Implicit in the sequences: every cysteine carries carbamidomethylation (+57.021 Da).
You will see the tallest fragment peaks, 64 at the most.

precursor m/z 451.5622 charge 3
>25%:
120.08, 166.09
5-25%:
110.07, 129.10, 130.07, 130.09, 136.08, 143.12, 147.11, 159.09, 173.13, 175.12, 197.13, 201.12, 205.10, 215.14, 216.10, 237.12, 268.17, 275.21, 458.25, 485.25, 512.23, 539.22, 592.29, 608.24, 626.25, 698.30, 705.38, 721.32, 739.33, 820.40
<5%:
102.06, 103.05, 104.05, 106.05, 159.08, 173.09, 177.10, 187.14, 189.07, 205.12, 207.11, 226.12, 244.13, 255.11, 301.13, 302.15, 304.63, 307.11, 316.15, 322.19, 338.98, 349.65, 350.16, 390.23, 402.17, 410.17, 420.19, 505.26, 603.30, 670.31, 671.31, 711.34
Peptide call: FGTNIDLSDDKK, probability 70% / FGTNIDLSDN(deam)KK, probability 20%
The fragments do not clearly separate these candidates.
Observed mass: 1351.665 Da
Fragment matches, assuming the first: 120.08 = Imm-F; 129.10 = y1-H2O; 130.09 = y1-NH3; 147.11 = y1; 177.10 = a2; 205.10 = b2; 244.13 = y4-H2O^2; 275.21 = y2; 390.23 = y3; 402.17 = b4-H2O; 420.19 = b4; 458.25 = y8-H2O^2; 505.26 = y4; 592.29 = y5; 603.30 = y11^2; 705.38 = y6; 820.40 = y7

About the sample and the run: The sample was obtained from Homo sapiens. The sample: material: peripheral blood mononuclear cell nuclear extract; treatment: none (nuclear proteome); extract: nuclear extract, FASP digest; method: label-free, SAX fractionation; fraction: SAX pH 5. Enzyme used for proteolysis: trypsin. Fragmentation = HCD.